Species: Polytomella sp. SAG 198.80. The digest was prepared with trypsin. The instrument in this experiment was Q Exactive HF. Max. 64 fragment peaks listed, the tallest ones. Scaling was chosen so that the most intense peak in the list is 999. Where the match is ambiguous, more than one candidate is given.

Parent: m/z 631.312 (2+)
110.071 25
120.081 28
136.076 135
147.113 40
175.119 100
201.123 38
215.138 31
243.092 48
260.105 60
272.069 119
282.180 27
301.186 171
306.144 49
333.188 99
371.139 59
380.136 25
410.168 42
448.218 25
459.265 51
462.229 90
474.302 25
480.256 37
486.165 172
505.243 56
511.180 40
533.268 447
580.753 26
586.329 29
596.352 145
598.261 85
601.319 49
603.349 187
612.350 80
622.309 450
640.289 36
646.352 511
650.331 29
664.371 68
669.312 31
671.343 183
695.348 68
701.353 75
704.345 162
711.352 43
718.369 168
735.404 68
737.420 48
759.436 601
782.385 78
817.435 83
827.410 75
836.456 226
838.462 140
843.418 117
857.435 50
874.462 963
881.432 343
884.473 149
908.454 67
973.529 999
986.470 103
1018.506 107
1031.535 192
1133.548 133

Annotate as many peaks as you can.
mz,ion
175.119,y1 +R
333.188,y3 +TG
462.229,y4 +E
533.268,y5 +A
646.352,y6 +L
759.436,y7 +L
874.462,y8 +D
973.529,y9 +V
857.435,y8-NH3
272.069,b2-NH3
371.139,b3-NH3
486.165,b4-NH3
598.261,b5-H2O
711.352,b6-H2O
782.385,b7-H2O
622.309,prec-H2O++
260.105,internal-C[+57.0215]V

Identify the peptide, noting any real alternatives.
QC[+57.0215]VDLLAETGR
Reliability: confident, 99%

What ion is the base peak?
Assignment for m/z 973.529: y9, i.e. the last 9 residues (VDLLAETGR), charge 1+.

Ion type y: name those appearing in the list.
y1, y3, y4, y5, y6, y7, y8 and y9.

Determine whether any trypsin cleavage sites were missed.
No.

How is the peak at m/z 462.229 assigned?
The signal at m/z 462.229 corresponds to y4, namely the last 4 residues (ETGR), charge 1+.